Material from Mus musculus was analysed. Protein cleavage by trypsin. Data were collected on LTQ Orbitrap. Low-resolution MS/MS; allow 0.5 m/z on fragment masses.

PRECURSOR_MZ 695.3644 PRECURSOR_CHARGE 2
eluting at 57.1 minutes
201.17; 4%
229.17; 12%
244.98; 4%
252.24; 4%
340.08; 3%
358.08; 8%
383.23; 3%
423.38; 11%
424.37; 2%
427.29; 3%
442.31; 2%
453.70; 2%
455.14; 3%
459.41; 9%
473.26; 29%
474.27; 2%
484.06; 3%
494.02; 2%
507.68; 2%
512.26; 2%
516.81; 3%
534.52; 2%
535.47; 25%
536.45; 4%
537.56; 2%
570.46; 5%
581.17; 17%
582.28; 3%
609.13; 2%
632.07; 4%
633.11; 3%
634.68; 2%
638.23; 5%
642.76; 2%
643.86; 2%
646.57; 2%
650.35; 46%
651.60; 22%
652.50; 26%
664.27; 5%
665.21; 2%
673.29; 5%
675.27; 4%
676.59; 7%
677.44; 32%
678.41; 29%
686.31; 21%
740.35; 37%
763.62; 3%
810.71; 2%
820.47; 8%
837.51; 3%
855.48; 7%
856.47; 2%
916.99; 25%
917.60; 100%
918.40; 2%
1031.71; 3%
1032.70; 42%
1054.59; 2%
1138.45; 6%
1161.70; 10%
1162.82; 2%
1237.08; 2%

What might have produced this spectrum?
1. DLEDPGIDPSVVK[Label:13C(6)] (prob. 99%)

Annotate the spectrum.
m/z 252.24: y(2)
m/z 535.47: y(5)
m/z 650.35: y(6)
m/z 763.62: y(7)
m/z 820.47: y(8)
m/z 917.60: y(9)
m/z 459.41: y(9)(2+)
m/z 1032.70: y(10)
m/z 516.81: y(10)(2+)
m/z 1161.70: y(11)
m/z 581.17: y(11)(2+)
m/z 229.17: b(2)
m/z 358.08: b(3)
m/z 473.26: b(4)
m/z 570.46: b(5)
m/z 740.35: b(7)
m/z 855.48: b(8)
m/z 1138.45: b(11)
m/z 340.08: b(3)-H2O
m/z 455.14: b(4)-H2O
m/z 837.51: b(8)-H2O
m/z 201.17: a(2)
m/z 686.31: prec-H2O(2+)
m/z 474.27: b(4) 13C
m/z 536.45: y(5) 13C
m/z 856.47: b(8) 13C
m/z 918.40: y(9) 13C
m/z 1162.82: y(11) 13C

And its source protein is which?
Dystonin (Dst, Q91ZU6), residues 6005 to 6017.

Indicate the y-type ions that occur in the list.
y2, y5, y6, y7, y8, y9, y10 and y11.